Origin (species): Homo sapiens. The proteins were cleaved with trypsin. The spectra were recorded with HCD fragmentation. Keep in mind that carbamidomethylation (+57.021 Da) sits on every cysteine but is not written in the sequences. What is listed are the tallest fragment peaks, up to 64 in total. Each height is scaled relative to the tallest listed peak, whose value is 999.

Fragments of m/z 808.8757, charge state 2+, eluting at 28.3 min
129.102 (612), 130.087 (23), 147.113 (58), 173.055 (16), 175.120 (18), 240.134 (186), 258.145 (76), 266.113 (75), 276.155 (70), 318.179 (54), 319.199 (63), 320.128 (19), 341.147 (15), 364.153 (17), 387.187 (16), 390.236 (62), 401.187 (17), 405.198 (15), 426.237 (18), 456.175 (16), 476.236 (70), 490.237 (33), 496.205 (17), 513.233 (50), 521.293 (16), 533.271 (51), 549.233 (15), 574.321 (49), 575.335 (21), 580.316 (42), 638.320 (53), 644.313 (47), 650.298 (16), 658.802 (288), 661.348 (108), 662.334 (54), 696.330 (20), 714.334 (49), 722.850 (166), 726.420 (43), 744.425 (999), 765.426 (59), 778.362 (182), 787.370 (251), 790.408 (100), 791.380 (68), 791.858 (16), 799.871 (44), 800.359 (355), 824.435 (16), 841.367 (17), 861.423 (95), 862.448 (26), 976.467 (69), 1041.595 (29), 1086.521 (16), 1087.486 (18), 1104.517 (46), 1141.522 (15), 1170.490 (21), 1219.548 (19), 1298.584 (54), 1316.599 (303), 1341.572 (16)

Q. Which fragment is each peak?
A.
ion	m/z
y1	147.113
y2	276.155
y3	405.198
y4	476.236
y6	661.348
y8	861.423
y9	976.467
y10	1104.517
y11	1219.548
y12	1316.599
y12++	658.802
y13++	722.850
b1	173.055
b4	513.233
b10	1141.522
y1-H2O	129.102
y1-NH3	130.087
y2-H2O	258.145
y3-H2O	387.187
y10-H2O	1086.521
y10-NH3	1087.486
y12-H2O	1298.584
y12-NH3++	650.298
y13-NH3++	714.334
b4-NH3	496.205
precursor-H2O++	799.871
precursor-NH3++	800.359
int(PDQ)	341.147
int(PDQD)	456.175

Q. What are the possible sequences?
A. {"[+43.0058]-EKPDQDAEGKAEEK": "99%"}

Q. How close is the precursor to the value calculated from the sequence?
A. m/z calculated: 808.8736. Resulting error: +2.7 ppm.

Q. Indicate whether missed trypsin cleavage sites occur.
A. 1 found, after K10.

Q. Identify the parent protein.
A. Brain acid soluble protein 1 (BASP1, P80723), residues 56 to 69.

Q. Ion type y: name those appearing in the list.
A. y1, y2, y3, y4, y6, y8, y9, y10, y11, y12 and y13.